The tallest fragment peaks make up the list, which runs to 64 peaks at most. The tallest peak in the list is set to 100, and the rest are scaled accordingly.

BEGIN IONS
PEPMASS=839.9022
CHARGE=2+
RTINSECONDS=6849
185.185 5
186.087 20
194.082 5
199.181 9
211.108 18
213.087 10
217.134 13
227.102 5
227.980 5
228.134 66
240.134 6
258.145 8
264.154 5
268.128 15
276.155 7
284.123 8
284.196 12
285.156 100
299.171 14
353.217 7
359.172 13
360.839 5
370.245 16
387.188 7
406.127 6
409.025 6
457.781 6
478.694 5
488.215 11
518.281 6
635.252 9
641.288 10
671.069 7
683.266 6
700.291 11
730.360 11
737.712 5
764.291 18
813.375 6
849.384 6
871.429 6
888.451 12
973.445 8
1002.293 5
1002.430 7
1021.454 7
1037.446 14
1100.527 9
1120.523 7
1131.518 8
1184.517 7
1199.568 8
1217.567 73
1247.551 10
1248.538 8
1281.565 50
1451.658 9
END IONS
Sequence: VQGLPFNEM(+15.99)EIEEK, probability 99%
Modifications: oxidation on M9
Molecular formula: C73H115N17O26S
Monoisotopic mass: 1677.7920 Da
Explained intensity: 66%
Backbone bonds with an ion: 7 of 13
Protein's organism: Chlorobaculum tepidum
Order not fixed by the main ion series: V1-Q2, N7-E10, I11-E12, E13-K14
Peak identities: 186.09 -> int(QG), 211.11 -> b2-NH3, 228.13 -> b2, 258.15 -> y2-H2O, 268.13 -> b3-NH3, 276.16 -> y2, 285.16 -> b3, 299.17 -> int(QGL), 359.17 -> int(PFN), 387.19 -> y3-H2O, 406.13 -> int(EM(+15.99)E), 488.22 -> int(PFNE), 518.28 -> y4, 635.25 -> int(PFNEM(+15.99)), 641.29 -> y10 2+, 730.36 -> y6-CH4SO, 764.29 -> int(PFNEM(+15.99)E), 973.45 -> y8-CH4SO, 1037.45 -> y8, 1184.52 -> y9, 1217.57 -> y10-CH4SO, 1281.57 -> y10, 1451.66 -> y12

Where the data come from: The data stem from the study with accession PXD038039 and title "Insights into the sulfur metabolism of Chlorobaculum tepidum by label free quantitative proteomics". The sample was sourced from Chlorobaculum tepidum TLS. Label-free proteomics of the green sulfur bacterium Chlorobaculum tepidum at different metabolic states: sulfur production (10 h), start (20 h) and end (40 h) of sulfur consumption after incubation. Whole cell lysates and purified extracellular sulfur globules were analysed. The sample: material: whole cell lysate; time: 40 hours post incubation. Cleaved with trypsin. The fragmentation method was HCD.